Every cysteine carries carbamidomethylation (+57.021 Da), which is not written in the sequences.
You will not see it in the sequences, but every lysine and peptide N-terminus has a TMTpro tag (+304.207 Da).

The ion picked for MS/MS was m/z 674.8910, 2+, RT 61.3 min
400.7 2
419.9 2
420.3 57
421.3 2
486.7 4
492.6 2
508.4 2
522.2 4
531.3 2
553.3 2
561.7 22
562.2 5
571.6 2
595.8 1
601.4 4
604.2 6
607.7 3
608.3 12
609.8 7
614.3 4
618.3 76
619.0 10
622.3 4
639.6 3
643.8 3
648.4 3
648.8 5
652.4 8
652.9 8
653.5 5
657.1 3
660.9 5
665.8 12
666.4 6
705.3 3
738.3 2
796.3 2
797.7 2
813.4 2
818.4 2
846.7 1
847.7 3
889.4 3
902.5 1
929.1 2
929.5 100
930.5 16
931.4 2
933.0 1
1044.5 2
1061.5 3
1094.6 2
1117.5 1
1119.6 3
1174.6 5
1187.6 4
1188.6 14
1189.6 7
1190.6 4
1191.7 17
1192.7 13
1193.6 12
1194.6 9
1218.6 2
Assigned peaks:
929.5: y9+
420.3: b1+ +D
604.2: b3+ +PS
705.3: b4+ +T
818.4: b5+ +I
889.4: b6+ +A
1061.5: b8+ +TA
1174.6: b9+ +I
665.8: parent-H2O++
421.3: b1+ isotope
930.5: y9+ isotope
Matches:
#1 DPSTIATAIR, 0.99
PTMs: only the fixed ones | Theoretical neutral mass: 1347.7683 Da | Precursor error: -0.6 ppm | Explained intensity: 39% | Stretches of unproven order: P2-S3, T7-A8

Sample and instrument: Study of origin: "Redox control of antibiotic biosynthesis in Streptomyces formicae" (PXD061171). Sampled organism(s): Streptomyces formicae. Sample conditions: material: whole-cell biomass; medium: SFM agar; time: 5 days growth. The peptides result from digestion with trypsin. Instrument: Orbitrap Eclipse; fragmentation: CID. The fragment scans are low resolution (about ±0.5 m/z).